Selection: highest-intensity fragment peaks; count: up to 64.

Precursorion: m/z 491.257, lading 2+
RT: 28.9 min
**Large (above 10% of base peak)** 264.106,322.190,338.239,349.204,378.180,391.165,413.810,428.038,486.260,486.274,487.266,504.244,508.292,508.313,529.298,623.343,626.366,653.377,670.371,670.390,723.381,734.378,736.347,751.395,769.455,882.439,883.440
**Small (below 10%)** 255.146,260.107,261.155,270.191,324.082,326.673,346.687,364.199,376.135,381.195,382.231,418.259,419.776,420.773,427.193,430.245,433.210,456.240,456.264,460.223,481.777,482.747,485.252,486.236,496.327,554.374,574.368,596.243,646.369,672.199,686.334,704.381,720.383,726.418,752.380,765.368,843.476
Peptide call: VMQDFLTK
Confidence: 0.99
Could also be: none close
PTMs: none
Formula: C44H72N10O13S
Monoisotopic mass: 980.5001 Da
Intensity explained: 22%
Labelled peaks: {"751.395": "y6", "623.343": "y5", "508.313": "y4", "882.439": "y7", "734.378": "y6-NH3", "504.244": "int(QDFL)", "433.210": "y7-NH3^2", "482.747": "p-NH3^2"}

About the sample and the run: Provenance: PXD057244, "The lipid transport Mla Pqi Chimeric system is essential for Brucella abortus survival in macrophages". Species sampled: Brucella abortus. Recorded for this sample: material: cell lysate; extract: Strep-tag affinity pull-down of MpcA (MagStrep XT beads). Digestion enzyme: trypsin. The data come from timsTOF Pro.